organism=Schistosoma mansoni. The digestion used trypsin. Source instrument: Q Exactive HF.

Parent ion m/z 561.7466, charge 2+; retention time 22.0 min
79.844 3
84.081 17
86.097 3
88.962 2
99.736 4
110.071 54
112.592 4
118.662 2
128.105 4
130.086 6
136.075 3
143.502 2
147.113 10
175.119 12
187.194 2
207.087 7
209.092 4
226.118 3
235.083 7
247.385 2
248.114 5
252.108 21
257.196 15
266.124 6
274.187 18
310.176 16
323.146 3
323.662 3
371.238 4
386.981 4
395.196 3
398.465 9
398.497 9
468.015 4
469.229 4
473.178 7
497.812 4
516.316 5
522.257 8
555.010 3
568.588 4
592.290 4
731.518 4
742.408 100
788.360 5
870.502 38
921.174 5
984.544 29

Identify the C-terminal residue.
Lysine, symbol K.

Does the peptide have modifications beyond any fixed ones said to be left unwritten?
No, there is none to report.

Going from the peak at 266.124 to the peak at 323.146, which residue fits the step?
The distance between the peaks is 57.022, which fits the residue mass of glycine (G), 57.021.

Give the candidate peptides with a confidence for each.
GAHGYDPDYK, probability 99%

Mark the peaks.
84.08 (Imm-K-17), 110.07 (Imm-H), 130.09 (y1-17), 136.08 (Imm-Y), 147.11 (y1), 248.11 (b3-18), 266.12 (b3), 310.18 (y2), 323.15 (b4), 473.18 (int(HGYD)), 522.26 (y4)
Probably co-isolated: HNKPEIEVR (2+, m/z 561.31): 175.12 (y1), 252.11 (b2), 274.19 (y2), 516.32 (y4), 742.41 (y6), 870.50 (y7), 984.54 (y8)